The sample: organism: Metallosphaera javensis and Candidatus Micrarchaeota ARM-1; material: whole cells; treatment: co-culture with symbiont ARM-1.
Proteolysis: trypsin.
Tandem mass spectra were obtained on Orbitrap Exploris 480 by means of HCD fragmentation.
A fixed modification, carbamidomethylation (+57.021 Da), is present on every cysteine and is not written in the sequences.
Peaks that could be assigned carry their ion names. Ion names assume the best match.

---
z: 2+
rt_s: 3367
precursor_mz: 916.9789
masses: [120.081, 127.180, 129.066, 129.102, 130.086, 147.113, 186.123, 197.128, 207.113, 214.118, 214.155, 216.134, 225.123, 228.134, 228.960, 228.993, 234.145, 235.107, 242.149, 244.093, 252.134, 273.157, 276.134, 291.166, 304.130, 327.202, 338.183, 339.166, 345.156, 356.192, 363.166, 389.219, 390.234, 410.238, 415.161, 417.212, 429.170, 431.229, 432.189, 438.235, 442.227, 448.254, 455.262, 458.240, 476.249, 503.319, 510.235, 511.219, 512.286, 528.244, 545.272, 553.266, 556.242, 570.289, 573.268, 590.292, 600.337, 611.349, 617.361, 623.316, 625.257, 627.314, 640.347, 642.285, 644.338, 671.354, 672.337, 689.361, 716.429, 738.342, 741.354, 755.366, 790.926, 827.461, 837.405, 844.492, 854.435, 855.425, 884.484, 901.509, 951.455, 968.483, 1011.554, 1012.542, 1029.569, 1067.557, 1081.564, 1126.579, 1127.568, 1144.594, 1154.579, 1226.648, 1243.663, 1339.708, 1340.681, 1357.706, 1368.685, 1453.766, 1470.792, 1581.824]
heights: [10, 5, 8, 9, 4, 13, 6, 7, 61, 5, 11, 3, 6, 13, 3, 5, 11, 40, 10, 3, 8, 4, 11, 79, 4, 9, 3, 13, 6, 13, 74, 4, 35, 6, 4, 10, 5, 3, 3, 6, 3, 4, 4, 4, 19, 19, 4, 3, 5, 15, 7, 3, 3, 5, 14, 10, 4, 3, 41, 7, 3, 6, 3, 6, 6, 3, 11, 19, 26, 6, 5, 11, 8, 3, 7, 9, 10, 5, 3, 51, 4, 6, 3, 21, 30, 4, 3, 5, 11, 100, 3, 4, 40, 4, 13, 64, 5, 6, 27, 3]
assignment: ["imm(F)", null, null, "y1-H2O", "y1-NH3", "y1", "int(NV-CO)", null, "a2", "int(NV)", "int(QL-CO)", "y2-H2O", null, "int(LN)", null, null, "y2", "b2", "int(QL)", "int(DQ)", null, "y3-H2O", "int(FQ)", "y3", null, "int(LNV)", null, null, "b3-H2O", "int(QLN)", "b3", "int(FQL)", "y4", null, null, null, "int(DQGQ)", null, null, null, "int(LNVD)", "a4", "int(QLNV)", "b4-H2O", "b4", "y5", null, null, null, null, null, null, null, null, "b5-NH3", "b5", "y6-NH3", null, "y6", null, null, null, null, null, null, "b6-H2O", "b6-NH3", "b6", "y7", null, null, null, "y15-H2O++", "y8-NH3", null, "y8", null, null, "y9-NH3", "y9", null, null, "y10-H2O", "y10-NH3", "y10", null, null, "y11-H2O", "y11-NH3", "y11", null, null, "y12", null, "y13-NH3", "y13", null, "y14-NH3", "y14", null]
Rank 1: SFQLNVDQGQVNLVGSK
Confidence in the match: 0.99
Chemical formula: C79H129N23O27 | Precursor mass error: +0.2 ppm | Matched intensity: 80% | Backbone bonds with an ion: 15 of 16 | Order taken from the database: S1-F2